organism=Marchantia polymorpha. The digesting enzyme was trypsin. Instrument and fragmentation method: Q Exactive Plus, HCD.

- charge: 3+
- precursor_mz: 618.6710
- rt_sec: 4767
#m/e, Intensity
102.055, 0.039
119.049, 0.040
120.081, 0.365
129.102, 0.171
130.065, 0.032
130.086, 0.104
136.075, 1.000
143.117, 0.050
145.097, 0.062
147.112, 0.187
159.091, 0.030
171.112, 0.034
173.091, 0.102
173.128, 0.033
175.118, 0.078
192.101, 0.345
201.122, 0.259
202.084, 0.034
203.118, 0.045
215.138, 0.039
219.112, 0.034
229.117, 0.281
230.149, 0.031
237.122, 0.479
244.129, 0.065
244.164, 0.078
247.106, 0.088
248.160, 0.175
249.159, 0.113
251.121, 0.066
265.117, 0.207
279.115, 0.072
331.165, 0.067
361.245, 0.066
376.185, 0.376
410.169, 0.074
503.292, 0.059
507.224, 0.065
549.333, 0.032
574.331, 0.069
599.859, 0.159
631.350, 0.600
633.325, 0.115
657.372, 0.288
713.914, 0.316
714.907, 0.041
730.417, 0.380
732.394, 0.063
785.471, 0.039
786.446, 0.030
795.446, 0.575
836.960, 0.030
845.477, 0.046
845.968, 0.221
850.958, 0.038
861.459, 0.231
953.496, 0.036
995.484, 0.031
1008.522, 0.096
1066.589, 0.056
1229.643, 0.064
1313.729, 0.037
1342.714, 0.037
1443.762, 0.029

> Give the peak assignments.
147.112 → y1 +K
248.160 → y2 +T
361.245 → y3 +L
785.471 → y7
549.333 → y10^2+ +VGR
599.859 → y11^2+ +T
1313.729 → y12 +D
657.372 → y12^2+
713.914 → y13^2+ +L
795.446 → y14^2+ +Y
845.968 → y15^2+ +T
265.117 → b2 +YT
633.325 → b11^2+
129.102 → y1-H2O
130.086 → y1-NH3
230.149 → y2-H2O
786.446 → y14-H2O^2+
836.960 → y15-H2O^2+
247.106 → b2-H2O
410.169 → b3-H2O
237.122 → a2
173.128 → int. TV-CO
201.122 → int. TV
215.138 → int. LT
229.117 → int. LD
102.055 → immonium E
136.075 → immonium Y

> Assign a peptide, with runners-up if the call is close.
YTYLDTVGRPVVELTK [99%]

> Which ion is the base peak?
The peak at m/z 136.075 is assigned to immonium Y, which represents the immonium ion of tyrosine.

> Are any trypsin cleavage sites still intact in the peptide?
There are none.